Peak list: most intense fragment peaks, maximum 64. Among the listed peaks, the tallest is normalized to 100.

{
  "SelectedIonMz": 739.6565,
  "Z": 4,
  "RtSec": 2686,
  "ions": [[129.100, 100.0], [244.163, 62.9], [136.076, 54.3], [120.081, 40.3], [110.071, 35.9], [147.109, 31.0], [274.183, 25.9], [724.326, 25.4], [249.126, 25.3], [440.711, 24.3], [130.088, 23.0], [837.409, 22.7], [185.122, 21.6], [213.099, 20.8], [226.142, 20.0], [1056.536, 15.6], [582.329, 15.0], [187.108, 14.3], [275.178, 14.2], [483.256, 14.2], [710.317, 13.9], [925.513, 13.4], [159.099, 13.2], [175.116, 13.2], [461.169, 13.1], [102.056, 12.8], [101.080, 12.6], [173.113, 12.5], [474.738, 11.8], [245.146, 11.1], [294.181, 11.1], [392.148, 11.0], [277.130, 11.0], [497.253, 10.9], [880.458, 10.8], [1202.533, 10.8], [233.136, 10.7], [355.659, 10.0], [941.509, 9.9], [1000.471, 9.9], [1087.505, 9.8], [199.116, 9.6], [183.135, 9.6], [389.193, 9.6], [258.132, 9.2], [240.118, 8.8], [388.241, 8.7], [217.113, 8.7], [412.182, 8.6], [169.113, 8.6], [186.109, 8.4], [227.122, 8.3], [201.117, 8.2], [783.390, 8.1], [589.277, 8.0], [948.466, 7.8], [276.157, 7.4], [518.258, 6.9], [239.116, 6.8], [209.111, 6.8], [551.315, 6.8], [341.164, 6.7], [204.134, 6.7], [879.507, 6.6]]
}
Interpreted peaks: 294.181 = y2, 204.134 = y3++, 925.513 = y17++, 710.317 = b6, 355.659 = b6++, 440.711 = b8++, 497.253 = b9++, 130.088 = y1-NH3, 102.056 = E immonium, 110.071 = H immonium, 120.081 = F immonium
Match: KGEEEHLGILGPQLHANVGDKVNIIFK
Certainty: 60%
Also possible: none close
Measured neutral mass: 2954.597 Da

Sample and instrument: Proteins were proteolysed with trypsin. Data were collected on Q Exactive HF-X.